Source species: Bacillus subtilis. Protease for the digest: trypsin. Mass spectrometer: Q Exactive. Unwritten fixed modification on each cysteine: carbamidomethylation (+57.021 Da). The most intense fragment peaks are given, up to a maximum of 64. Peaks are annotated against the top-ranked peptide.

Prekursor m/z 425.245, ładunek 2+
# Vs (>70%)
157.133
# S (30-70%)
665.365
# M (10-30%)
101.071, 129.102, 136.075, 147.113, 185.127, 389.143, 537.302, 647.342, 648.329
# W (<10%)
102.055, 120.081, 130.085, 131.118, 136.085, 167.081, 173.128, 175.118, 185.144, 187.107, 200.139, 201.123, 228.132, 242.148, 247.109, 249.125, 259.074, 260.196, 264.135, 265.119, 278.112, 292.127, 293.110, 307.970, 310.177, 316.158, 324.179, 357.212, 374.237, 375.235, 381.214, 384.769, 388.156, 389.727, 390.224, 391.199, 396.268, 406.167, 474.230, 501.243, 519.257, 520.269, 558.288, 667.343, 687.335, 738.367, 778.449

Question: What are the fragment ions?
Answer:
101.071 immonium Q
129.102 y1-H2O
130.085 y1-NH3
136.075 immonium Y
147.113 y1
157.133 a2
185.127 b2
200.139 NI-CO internal
228.132 NI internal
242.148 LQ internal
260.196 y2
264.135 QY-CO internal
278.112 YN internal
292.127 QY internal
357.212 y3-NH3
374.237 y3
381.214 y6-NH3++
389.727 y6++
391.199 YNI internal
519.257 LQYN internal
520.269 y4-NH3
537.302 y4
648.329 y5-NH3
665.365 y5
778.449 y6

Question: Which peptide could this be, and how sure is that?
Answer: ALQYNIK
Confidence: confident, 99%
Other candidates: -

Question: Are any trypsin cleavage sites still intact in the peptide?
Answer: No.

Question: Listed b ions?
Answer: b2.